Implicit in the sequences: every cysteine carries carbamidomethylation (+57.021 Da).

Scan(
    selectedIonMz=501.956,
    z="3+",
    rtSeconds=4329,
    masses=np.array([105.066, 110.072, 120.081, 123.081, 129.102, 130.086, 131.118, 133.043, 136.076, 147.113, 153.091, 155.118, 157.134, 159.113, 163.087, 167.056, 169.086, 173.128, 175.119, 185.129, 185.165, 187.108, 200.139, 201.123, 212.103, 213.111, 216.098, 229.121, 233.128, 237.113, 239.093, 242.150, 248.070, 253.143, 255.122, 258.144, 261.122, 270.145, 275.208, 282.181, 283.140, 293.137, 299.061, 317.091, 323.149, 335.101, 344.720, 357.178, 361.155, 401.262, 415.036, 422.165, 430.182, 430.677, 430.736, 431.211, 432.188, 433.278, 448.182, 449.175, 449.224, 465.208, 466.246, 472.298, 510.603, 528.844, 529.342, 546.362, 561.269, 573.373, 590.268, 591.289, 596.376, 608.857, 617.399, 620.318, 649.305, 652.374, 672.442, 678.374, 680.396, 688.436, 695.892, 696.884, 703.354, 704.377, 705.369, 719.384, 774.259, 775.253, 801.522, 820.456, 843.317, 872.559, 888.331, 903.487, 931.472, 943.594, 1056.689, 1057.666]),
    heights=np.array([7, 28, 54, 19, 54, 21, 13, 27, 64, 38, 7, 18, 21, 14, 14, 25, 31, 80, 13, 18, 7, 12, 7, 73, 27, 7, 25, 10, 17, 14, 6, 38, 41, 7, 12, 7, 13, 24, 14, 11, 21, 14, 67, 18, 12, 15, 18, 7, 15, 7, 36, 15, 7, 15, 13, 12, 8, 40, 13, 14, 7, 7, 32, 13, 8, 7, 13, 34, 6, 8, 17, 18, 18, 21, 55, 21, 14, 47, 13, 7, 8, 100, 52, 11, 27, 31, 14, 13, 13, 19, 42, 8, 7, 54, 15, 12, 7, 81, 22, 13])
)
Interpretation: LSSCIAAIAALSAKK - confident
Calculated mass: 1502.8490 Da
Organism: Homo sapiens
Neutral mass: 1502.846 Da
Labelled peaks:
- y1-H2O+, 129.10
- y1-NH3+, 130.09
- imm. C(cam), 133.04
- y1+, 147.11
- internal IA-CO, 157.13
- a2+, 173.13
- internal IA, 185.13
- internal AK, 200.14
- b2+, 201.12
- internal SC, 248.07
- b3-H2O+, 270.15
- y2+, 275.21
- internal SSC-H2O, 317.09
- internal SSC, 335.10
- y7++, 344.72
- internal SCI, 361.16
- y8++, 401.26
- b4-H2O+, 430.18
- internal SCIA, 432.19
- y4+, 433.28
- b4+, 448.18
- y10++, 472.30
- y11++, 528.84
- y5+, 546.36
- b5+, 561.27
- y12++, 608.86
- y6+, 617.40
- y13++, 652.37
- y7+, 688.44
- y14++, 695.89
- b7+, 703.35
- y8+, 801.52
- y9+, 872.56
- y10+, 943.59
- y11+, 1056.69

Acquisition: Sample organism: Homo sapiens. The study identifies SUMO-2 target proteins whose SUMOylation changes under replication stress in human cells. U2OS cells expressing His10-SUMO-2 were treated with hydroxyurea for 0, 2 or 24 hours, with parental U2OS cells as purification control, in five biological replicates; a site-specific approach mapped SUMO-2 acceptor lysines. Sample conditions: strain: U2OS; treatment: hydroxyurea; time: 24 h; extract: His10-SUMO-2 conjugate purification (denaturing). Proteolysis was carried out with trypsin. Fragmentation was done with HCD.